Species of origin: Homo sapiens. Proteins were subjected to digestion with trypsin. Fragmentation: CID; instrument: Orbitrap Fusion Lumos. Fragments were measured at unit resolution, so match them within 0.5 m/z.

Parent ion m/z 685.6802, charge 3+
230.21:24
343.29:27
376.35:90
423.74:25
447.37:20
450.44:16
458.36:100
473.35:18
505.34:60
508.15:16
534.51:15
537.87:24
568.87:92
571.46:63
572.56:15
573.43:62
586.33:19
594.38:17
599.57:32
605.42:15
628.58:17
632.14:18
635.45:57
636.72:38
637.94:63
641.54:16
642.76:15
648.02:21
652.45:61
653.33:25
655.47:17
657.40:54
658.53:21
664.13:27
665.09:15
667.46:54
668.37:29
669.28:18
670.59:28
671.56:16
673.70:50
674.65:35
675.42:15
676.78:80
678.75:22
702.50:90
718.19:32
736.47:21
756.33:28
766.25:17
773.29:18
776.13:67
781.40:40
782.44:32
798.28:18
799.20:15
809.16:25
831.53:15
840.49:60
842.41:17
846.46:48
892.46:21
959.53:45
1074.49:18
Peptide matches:
  (+229.16)-MNWNAIDAEEFEK(+229.16) (0.99)
Mods: a TMT 6/10/11-plex tag on the N-terminus and a TMT 6/10/11-plex tag on K13; Calculated mass: 2054.0185 Da; Error: +0.1 ppm; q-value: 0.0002; Residues the ladder does not order: M1-A5
Identified fragments:
y(1)	376.35
y(2)	505.34
y(3)	652.45
y(4)	781.40
y(8)^2	605.42
b(5)	846.46
b(6)	959.53
b(7)	1074.49
b(7)^2	537.87
b(8)^2	573.43
b(9)^2	637.94
b(10)^2	702.50
b(11)^2	776.13
b(12)^2	840.49
y(5)-18	892.46
b(12)-18^2	831.53
a(2)	447.37
y(3)+i	653.33